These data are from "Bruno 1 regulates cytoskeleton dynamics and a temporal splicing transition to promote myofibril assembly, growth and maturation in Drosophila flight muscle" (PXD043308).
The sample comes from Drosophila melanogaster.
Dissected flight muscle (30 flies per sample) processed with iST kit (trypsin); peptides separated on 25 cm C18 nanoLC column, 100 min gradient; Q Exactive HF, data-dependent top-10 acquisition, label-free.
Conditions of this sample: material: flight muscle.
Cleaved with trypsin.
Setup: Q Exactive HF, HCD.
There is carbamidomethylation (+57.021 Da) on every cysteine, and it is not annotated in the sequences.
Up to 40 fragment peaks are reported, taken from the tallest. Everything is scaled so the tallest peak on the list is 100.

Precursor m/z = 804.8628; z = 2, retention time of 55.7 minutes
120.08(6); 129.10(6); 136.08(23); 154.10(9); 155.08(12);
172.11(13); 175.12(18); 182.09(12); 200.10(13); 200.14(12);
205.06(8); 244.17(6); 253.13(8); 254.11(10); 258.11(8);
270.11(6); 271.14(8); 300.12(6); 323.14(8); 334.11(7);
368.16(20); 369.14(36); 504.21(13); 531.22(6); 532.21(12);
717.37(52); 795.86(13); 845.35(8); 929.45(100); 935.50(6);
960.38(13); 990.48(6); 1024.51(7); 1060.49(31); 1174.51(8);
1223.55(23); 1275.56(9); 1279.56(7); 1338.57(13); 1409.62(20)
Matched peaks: 175.12 y1 +R | 717.37 y5 | 929.45 y7 +PD | 1060.49 y8 +M | 1223.55 y9 +Y | 1338.57 y10 +D | 1409.62 y11 +A | 200.10 b2 +QA | 271.14 b3 +A | 182.09 b2-H2O | 253.13 b3-H2O | 254.11 b3-NH3 | 368.16 b4-H2O | 369.14 b4-NH3 | 531.22 b5-H2O | 532.21 b5-NH3 | 172.11 a2 | 795.86 parent-H2O²⁺ | 258.11 internal-AAD | 136.08 imm Y
Peptide: QAADYMPDWQVER
Conf.: very high
Not ruled out: none in contention
PTMs: none; Chemical formula: C70H101N19O23S; Intensity explained: 73%; Bond coverage: 7 of 12; Source protein: Coenzyme Q8 (Coq8, Q9VYI6); Location: 320-332; Protein's organism: Drosophila melanogaster
Apparently also in the isolation window: M[+15.9949]GETTIDMMYGGMR, 2+, precursor 804.83. Ions: 205.06 b2 | 334.11 b3 | 845.35 y7 | 960.38 y8 | 1174.51 y10 | 1275.56 y11